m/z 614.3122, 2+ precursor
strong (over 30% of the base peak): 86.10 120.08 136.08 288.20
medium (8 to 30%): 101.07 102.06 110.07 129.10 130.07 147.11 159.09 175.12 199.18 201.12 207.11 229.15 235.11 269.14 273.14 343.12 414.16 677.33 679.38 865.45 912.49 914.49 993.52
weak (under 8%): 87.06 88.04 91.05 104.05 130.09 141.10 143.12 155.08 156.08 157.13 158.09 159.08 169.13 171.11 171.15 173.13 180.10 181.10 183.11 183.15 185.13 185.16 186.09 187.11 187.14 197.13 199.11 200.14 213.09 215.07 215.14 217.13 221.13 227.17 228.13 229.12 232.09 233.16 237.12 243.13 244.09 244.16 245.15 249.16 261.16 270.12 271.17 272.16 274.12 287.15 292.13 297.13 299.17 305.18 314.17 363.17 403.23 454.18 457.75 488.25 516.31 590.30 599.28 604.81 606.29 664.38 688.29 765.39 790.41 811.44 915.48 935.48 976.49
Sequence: AYQWYLDLR
Match probability: 99%
Not ruled out: nothing close
PTMs: none | Elemental formula: C59H82N14O15 | Calculated monoisotopic mass: 1226.6084 Da | Share of listed intensity explained: 47% | Backbone bonds with an ion: 7 of 8 | Measured neutral mass: 1226.610 Da
Fragment annotation: 175.12 = y1; 288.20 = y2; 403.23 = y3; 516.31 = y4; 679.38 = y5; 865.45 = y6; 993.52 = y7; 235.11 = b2; 363.17 = b3; 158.09 = y1-NH3; 271.17 = y2-NH3; 976.49 = y7-NH3; 488.25 = y7-H2O^2; 207.11 = a2; 201.12 = internal LD-CO; 229.12 = internal LD; 292.13 = internal YQ; 86.10 = L/I immonium; 88.04 = D immonium; 101.07 = Q immonium; 136.08 = Y immonium; 159.09 = W immonium

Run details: The biological source of the sample is Mus musculus. Sample conditions: genotype: wild type. Digestion was done with trypsin. Fragmentation by HCD; spectra measured on Q Exactive Plus.